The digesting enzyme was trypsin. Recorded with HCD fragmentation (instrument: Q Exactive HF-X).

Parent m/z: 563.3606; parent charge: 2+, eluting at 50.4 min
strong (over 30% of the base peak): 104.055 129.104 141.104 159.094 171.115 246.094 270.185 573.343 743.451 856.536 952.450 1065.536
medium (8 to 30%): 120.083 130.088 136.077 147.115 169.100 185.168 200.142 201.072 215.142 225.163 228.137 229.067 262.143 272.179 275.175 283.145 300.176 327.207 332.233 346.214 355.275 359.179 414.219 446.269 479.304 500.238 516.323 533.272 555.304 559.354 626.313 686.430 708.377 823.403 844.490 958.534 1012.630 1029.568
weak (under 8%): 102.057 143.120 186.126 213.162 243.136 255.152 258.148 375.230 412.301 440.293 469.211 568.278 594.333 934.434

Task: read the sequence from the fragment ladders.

A neutral mass of 1124.707 Da follows from the precursor at m/z 563.3606 with charge 2+.

Reading the y ions from the C-terminus, with water plus a proton (19.018) as the start:
y1 147.115: +128.097 = K
y2 275.175: +128.060 = Q
y3 346.214: +71.039 = A
y5 516.323: +170.109 = possibly A + V, or G + L/I (order not shown)
y6 573.343: +57.020 = G
y7 686.430: +113.087 = L/I
y8 743.451: +57.021 = G
y9 856.536: +113.085 = L/I
y(n) 1012.630: +156.094 = possibly R, or G + V (order not shown)
Delta mass, final y ion to intact peptide (MH+): 113.08 = L/I

The b ladder begins at 1.007 (a proton) and is read from the N-terminus:
b2 171.115: +170.108 = possibly A + V, or G + L/I (order not shown)
b3 270.185: +99.070 = V
b5 440.293: +170.108 = possibly A + V, or G + L/I (order not shown)

From b 171.115, y 1012.630 and the neutral mass: 57.02 = G

Sequence with mass gaps: LGVLGLG[gap 170.109]AQK. Mass does not tell L from I, so L stands for either.

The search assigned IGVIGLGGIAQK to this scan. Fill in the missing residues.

The gap of 170.109 is GI, calculated 170.106.
Total: 1124.692 Da calculated, 1124.707 Da from the precursor.

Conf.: very high
Fragment ions:
* 129.104 = y1-H2O
* 130.088 = y1-NH3
* 143.120 = a2
* 147.115 = y1
* 171.115 = b2
* 228.137 = internal-GLG
* 258.148 = y2-NH3
* 270.185 = b3
* 275.175 = y2
* 327.207 = internal-GVIG
* 346.214 = y3
* 412.301 = a5
* 440.293 = b5
* 516.323 = y5
* 573.343 = y6
* 686.430 = y7
* 743.451 = y8
* 856.536 = y9
* 1012.630 = y11